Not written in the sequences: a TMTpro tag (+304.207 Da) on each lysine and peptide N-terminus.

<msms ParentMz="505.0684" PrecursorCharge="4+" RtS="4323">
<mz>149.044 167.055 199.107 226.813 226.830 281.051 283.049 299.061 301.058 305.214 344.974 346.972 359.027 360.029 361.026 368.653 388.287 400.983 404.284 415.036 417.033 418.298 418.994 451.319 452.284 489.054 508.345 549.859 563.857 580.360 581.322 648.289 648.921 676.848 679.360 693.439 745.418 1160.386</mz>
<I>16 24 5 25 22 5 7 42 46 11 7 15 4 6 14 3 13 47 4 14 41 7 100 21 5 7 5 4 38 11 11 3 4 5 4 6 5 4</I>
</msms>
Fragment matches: b4^2+ = 563.857, y1 = 451.319, b2 = 581.322, cleaved tag = 305.214, y2 = 580.360, y3 = 693.439, b1 = 452.284
First choice: FELKPTLEK, 0.90
Chemical formula: C76[13C]21H160N14[15N]6O24
Bond coverage: 6 of 8
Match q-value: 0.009

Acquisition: The proteins were cleaved with trypsin. Analysis was carried out on Orbitrap Fusion Lumos.